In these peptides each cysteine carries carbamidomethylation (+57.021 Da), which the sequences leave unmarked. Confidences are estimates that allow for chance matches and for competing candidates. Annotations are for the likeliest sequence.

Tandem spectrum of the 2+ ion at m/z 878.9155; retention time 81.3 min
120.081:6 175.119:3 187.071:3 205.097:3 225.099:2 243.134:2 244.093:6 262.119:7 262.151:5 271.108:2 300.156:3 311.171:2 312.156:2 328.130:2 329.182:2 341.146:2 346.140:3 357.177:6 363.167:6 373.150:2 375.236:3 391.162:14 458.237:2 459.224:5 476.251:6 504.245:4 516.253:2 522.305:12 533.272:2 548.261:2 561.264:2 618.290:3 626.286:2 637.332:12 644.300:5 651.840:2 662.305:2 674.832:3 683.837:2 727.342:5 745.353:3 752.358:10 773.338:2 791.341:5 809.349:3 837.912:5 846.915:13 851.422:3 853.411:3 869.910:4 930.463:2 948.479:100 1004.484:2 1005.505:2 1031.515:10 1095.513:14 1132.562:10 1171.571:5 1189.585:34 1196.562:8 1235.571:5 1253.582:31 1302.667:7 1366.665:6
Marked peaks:
175.119: y1
262.151: y2
375.236: y3
522.305: y4
637.332: y5
752.358: y6
851.422: y7
948.479: y8
1095.513: y9
548.261: y9(2+)
1196.562: y10
1253.582: y11
1366.665: y12
683.837: y12(2+)
205.097: b2
262.119: b3
391.162: b4
504.245: b5
561.264: b6
809.349: b8
930.463: y8-H2O
1031.515: y9-CH4SO
1132.562: y10-CH4SO
1189.585: y11-CH4SO
1235.571: y11-H2O
618.290: y11-H2O(2+)
1302.667: y12-CH4SO
651.840: y12-CH4SO(2+)
674.832: y12-H2O(2+)
373.150: b4-H2O
644.300: b7-H2O
745.353: b8-CH4SO
791.341: b8-H2O
363.167: a4
476.251: a5
533.272: a6
846.915: prec-CH4SO(2+)
869.910: prec-H2O(2+)
187.071: internal GE
243.134: internal EL
244.093: internal GGE
300.156: internal GEL
312.156: internal PVD
357.177: internal GGEL
120.081: imm. F
Possible identities:
1) FGGELGTM[+15.9949]PVDDFISR [very high, 99%]
PTMs: oxidation on M8
Chemical formula: C77H117N19O26S
Theoretical neutral mass: 1755.8138 Da
Explained intensity: 89%
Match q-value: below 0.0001
Taxon: Pisum sativum
Precursor neutral mass: 1755.816 Da

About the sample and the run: Taxon: Lathyrus oleraceus. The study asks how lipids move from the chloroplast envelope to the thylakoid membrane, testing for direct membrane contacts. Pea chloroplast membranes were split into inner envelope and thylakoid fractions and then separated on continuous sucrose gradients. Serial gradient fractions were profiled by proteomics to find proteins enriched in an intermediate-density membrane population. Experimental condition: material: chloroplast membrane fraction; extract: sucrose gradient membrane fraction, in-gel tryptic digest. Cleaved with trypsin. MS/MS acquired on Orbitrap Eclipse.